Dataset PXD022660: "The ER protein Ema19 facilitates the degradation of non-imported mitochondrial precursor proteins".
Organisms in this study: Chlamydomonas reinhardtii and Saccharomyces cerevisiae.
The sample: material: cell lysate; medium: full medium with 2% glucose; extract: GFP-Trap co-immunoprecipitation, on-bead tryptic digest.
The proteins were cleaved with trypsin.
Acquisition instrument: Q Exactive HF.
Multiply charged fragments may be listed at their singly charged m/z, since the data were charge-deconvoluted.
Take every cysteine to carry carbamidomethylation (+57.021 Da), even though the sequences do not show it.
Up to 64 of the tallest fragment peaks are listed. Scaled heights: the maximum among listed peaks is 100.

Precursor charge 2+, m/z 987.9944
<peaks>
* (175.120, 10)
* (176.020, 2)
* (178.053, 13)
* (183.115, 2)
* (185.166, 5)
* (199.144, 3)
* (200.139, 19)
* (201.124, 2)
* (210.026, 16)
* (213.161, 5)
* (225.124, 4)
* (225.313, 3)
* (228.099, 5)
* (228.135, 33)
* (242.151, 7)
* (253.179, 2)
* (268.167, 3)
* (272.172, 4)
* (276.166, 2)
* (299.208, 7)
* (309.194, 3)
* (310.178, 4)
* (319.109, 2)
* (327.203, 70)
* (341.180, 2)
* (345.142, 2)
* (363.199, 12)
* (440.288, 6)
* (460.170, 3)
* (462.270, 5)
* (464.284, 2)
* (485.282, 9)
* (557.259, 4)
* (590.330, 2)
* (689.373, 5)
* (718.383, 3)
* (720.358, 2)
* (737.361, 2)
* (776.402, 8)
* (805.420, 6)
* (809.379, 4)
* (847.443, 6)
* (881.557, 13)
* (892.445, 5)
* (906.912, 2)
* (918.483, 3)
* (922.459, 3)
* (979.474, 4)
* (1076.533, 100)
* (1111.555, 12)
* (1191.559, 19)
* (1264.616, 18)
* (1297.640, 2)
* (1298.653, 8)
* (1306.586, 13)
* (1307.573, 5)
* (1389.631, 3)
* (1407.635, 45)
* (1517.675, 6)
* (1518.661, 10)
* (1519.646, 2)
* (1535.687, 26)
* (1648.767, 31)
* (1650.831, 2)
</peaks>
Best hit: NLVIQTDDPSSSQQVSTR
Confidence: 0.99
Modifications: none
Theoretical neutral mass: 1973.9654 Da
Matched intensity: 73%
Bond coverage: 16 of 17
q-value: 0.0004
Source protein: Rho-GTPase-activating protein LRG1 (LRG1, P35688)
Measured neutral mass: 1973.974 Da
Matched peaks: 175.120: y1, 276.166: y2, 363.199: y3, 462.270: y4, 590.330: y5, 718.383: y6, 805.420: y7, 892.445: y8, 979.474: y9, 1076.533: y10, 1191.559: y11, 1306.586: y12, 1407.635: y13, 1535.687: y14, 1648.767: y15, 228.135: b2, 327.203: b3, 440.288: b4, 1389.631: y13-H2O, 1517.675: y14-H2O, 1518.661: y14-NH3, 922.459: y17-NH3++, 309.194: b3-H2O, 310.178: b3-NH3, 200.139: a2, 299.208: a3, 185.166: internal-LV-CO, 213.161: internal-LV, 242.151: internal-IQ, 345.142: internal-QTD, 460.170: internal-QTDD